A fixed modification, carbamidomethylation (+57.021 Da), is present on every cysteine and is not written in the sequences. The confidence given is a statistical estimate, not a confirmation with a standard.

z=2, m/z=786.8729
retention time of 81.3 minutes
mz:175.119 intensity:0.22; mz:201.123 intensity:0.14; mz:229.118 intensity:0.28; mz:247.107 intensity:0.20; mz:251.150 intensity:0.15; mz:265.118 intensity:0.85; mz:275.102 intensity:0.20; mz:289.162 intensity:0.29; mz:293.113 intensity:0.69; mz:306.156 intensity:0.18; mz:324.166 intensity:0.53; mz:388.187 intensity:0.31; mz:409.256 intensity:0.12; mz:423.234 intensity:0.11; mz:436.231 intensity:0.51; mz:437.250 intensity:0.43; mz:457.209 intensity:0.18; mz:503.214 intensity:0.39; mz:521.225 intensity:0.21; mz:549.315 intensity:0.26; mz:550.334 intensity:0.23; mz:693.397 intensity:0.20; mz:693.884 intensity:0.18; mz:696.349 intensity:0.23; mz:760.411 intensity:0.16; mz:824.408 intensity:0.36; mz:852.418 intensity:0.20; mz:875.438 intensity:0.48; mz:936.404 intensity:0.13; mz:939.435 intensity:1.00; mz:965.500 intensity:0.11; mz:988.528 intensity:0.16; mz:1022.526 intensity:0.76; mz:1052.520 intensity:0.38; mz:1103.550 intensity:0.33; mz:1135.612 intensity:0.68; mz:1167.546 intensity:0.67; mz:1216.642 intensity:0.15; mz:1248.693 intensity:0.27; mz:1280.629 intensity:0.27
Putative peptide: EYLDIDQM(ox)IFNR (99%)
Molecular formula: C69H105N17O23S
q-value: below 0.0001
What each peak is: y1 175.119 | int(LD-CO) 201.123 | int(LD) 229.118 | a2 265.118 | b2-H2O 275.102 | y2 289.162 | b2 293.113 | b3-H2O 388.187 | y3 436.231 | b4-H2O 503.214 | b4 521.225 | y4 549.315 | y5 696.349 | y6-CH4SO 760.411 | y6 824.408 | y7-CH4SO 875.438 | y7 939.435 | y8 1052.520 | y9-CH4SO 1103.550 | y9 1167.546 | y10 1280.629

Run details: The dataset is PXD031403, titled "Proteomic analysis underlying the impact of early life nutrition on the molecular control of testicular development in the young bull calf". Species: Bos taurus. Recorded for this sample: material: testes parenchyma. Protease: trypsin. Spectra were recorded on Q Exactive using HCD fragmentation.